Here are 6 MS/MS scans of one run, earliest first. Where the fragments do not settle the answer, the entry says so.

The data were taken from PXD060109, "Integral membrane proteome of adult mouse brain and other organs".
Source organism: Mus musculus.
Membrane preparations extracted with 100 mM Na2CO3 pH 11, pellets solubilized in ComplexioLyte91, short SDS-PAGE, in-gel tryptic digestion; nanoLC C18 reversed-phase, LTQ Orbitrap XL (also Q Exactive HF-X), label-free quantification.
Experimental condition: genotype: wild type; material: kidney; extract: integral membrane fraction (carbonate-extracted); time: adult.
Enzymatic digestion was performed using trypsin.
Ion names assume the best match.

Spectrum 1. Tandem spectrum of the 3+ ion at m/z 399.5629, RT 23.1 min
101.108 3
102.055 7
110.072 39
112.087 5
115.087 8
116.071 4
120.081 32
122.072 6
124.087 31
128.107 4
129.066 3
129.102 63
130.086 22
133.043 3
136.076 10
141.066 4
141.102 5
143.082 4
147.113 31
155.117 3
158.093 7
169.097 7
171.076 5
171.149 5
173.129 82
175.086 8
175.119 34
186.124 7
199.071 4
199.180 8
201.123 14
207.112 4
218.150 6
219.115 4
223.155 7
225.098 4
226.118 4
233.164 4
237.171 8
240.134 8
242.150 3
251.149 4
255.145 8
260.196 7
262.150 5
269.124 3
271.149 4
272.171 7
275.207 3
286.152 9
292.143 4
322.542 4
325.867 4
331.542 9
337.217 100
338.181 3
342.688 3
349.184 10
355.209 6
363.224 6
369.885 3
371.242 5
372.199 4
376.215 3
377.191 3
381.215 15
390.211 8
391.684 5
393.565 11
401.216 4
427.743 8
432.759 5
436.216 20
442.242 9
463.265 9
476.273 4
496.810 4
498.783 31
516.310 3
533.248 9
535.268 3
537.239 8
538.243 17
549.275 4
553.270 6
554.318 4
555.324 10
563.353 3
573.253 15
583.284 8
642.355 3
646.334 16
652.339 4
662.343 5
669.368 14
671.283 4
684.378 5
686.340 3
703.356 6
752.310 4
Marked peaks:
173.129  a2
129.102  y1-H2O
110.072  immonium H
498.783  y9++
147.113  y1
130.086  y1-NH3
669.368  y6
201.123  b2
555.324  y5
463.265  y8++
442.242  y4
427.743  y7++
218.150  y2
355.209  y3
652.339  y6-NH3
642.355  b6
101.108  immonium K
338.181  y3-NH3
First choice: SLAAK[Carbamidomethyl]NLSHAK
Match confidence: 0.90

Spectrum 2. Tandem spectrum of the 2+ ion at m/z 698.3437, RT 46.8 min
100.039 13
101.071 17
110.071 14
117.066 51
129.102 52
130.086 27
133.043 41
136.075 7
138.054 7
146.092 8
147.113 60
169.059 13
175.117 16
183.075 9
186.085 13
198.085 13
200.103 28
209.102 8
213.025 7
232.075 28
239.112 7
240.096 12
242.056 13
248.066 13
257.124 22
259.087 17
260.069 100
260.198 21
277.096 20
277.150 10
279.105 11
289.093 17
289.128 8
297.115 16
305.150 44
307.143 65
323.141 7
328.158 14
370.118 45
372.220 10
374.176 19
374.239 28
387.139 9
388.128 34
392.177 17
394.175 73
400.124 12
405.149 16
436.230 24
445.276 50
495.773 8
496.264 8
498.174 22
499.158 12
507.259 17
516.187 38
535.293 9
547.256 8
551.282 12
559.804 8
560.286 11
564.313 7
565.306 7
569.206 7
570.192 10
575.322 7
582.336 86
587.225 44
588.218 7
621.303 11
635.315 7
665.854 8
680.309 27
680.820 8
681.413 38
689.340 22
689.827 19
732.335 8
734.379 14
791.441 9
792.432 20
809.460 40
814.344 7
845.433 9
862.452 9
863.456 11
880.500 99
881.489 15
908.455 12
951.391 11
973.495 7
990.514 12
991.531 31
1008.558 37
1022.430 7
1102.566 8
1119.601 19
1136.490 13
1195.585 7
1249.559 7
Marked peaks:
260.069  b2
880.500  y8
582.336  y5
147.113  y1
129.102  y1-H2O
445.276  y4
370.118  b3-H2O
587.225  b5
133.043  immonium C(cam)
809.460  y7
516.187  b4
1008.558  y9
388.128  b3
991.531  y9-NH3
374.239  y3
232.075  a2
200.103  int(QA)
130.086  y1-NH3
436.230  int(AQVH)
689.340  precursor-H2O++
498.174  b4-H2O
257.124  int(QQ)
260.198  y2
792.432  y7-NH3
1119.601  y10-NH3
689.827  precursor-NH3++
101.071  immonium Q
110.071  immonium H
1136.490  b10
100.039  b1
242.056  b2-H2O
499.158  b4-NH3
570.192  b5-NH3
496.264  y9-NH3++
209.102  int(HA)
814.344  b7
565.306  y5-NH3
First choice: [Formyl]-AC[Carbamidomethyl]QQAQVHANLK
Match confidence: 0.80

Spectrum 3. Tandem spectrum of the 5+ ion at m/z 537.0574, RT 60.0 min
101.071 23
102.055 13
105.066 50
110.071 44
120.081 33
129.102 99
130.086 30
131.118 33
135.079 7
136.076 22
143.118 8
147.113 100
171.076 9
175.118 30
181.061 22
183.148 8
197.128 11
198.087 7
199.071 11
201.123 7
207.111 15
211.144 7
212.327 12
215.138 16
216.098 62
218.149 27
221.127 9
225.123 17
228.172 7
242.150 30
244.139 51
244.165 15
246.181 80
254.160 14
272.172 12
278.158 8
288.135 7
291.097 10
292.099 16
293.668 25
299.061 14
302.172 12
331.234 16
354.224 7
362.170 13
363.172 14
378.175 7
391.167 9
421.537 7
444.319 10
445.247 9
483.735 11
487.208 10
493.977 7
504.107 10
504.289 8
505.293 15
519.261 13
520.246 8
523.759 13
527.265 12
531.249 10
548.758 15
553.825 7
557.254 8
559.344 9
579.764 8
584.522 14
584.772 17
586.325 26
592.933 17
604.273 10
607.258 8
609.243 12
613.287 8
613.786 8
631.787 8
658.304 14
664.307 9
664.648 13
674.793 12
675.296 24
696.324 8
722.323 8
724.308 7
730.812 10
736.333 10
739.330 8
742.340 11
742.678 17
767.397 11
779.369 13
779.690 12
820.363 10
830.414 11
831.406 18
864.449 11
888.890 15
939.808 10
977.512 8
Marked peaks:
147.113  y1
129.102  y1-H2O
216.098  b2
110.071  immonium H
120.081  immonium F
130.086  y1-NH3
586.325  y5
293.668  y5++
101.071  immonium Q
742.678  y20+++ isotope
592.933  y16+++
548.758  y10++
888.890  y16++
102.055  immonium E
664.648  y18+++ isotope
742.340  y20+++
199.071  b2-NH3
604.273  y11-H2O++
820.363  y15++
664.307  y18+++
613.786  y11++ isotope
520.246  y9++
613.287  y11++
198.087  b2-H2O
First choice: SQLQSFTIHEDAVEGDH[Carbamidomethyl]SGHSSKK
Match confidence: 0.25
Runners-up: SQLQSFTIHEDAVEGD[Carbamidomethyl]HSGHSSKK, 0.05
The fragments leave the site open.

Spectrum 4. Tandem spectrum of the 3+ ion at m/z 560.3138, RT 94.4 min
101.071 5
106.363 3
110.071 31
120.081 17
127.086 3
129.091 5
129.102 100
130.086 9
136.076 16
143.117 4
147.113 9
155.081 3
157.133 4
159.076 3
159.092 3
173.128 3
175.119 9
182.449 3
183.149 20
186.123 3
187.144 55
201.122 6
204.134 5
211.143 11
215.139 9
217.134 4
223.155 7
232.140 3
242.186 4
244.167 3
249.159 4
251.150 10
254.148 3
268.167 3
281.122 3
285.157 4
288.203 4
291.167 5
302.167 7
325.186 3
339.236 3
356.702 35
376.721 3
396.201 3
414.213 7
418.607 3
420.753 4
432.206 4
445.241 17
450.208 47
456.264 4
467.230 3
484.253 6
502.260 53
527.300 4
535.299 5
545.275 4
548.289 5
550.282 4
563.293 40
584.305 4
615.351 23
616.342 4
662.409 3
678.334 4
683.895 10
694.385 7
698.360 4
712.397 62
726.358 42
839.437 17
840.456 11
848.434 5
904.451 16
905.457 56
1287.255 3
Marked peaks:
129.102  y1-H2O
712.397  y8
502.260  y6
450.208  b4
726.358  b6
563.293  b5
356.702  y8++
110.071  immonium H
615.351  y7
183.149  int(PL-CO)
839.437  b7
445.241  y5
136.076  immonium Y
211.143  int(PL)
251.150  int(IH)
683.895  y13++
130.086  y1-NH3
147.113  y1
414.213  int(HLY)
223.155  int(IH-CO)
694.385  y8-H2O
484.253  y6-H2O
204.134  y2
535.299  a5
291.167  y3
527.300  int(IHLY)
698.360  a6
456.264  y13+++
242.186  int(LK)
420.753  y9++
285.157  a3
155.081  int(GP)
127.086  int(GP-CO)
186.123  y2-H2O
325.186  int(LGPG)
268.167  int(PLG)
339.236  int(LKP)
First choice: [Formyl]-NGIHLYLKPLGPGSGK
Match confidence: 0.90

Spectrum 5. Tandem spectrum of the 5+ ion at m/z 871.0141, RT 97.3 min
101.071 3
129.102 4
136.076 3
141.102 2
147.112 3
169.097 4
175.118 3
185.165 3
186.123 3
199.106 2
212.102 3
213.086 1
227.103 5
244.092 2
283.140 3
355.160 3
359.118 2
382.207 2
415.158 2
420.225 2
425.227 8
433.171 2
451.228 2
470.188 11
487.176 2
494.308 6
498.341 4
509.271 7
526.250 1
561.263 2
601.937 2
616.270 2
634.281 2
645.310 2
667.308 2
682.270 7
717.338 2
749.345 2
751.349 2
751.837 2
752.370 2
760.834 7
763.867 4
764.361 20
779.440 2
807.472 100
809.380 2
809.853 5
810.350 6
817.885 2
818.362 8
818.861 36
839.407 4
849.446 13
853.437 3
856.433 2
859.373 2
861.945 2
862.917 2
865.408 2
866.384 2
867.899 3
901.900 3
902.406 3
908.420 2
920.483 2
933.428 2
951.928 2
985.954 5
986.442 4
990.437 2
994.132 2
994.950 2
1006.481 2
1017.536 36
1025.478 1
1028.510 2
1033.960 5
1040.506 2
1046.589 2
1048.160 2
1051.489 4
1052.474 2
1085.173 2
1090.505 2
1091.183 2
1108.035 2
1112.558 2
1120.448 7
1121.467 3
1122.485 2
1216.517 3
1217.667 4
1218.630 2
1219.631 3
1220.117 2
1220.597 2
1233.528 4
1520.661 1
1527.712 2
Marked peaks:
1017.536  y9
849.446  y7
470.188  int(PEQD)
425.227  y7++
509.271  y9++
682.270  int(PEQDPD)
1120.448  b10
494.308  y4
1233.528  b11
129.102  y1-H2O
1216.517  b11-NH3
283.140  int(PNA)
101.071  immonium Q
355.160  int(PEQ)
147.112  y1
616.270  b6-H2O
634.281  b6
382.207  int(PNAV)
920.483  y8
359.118  int(NED)
487.176  int(QNED)
First choice: TNN[Deamidated]GFVQNEDIPEQDPDPGSRDTPQPNAVSIPAPEEPHLK
Match confidence: 0.45
Runners-up: TN[Deamidated]NGFVQNEDIPEQDPDPGSRDTPQPNAVSIPAPEEPHLK, 0.10
The fragments leave the site open.

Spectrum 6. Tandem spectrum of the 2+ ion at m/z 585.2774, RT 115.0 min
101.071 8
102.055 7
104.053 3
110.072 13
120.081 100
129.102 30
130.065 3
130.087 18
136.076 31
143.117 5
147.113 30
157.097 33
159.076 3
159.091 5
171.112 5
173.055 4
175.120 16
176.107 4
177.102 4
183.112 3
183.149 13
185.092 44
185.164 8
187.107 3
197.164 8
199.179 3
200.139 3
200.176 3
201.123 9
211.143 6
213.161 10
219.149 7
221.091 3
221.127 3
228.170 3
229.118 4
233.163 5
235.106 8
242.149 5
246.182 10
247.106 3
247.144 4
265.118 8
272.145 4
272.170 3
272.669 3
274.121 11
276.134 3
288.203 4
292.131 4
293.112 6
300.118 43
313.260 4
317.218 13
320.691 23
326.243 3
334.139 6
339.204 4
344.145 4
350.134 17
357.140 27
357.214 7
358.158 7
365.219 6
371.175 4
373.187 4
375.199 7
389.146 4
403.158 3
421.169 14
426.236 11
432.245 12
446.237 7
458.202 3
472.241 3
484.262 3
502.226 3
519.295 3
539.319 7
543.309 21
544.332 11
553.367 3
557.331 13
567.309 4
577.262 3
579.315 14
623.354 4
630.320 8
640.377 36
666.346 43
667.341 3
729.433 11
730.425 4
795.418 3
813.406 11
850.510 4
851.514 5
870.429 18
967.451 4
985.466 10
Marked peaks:
120.081  immonium F
185.092  b2
300.118  b3
666.346  y6
157.097  a2
147.113  y1
129.102  y1-H2O
357.140  b4
870.429  y8
130.087  y1-NH3
350.134  int(SFD)
579.315  y5
421.169  int(SFDA)
317.218  y3
432.245  y4
274.121  int(GFS-H2O)
813.406  y7
985.466  y9
246.182  y2
235.106  int(FS)
334.139  int(FDA)
171.112  int(AV)
143.117  int(AV-CO)
967.451  y9-H2O
292.131  int(GFS)
173.055  int(DG)
228.170  y2-H2O
First choice: [Formyl]-GVDGFSFDAVK
Match confidence: 0.90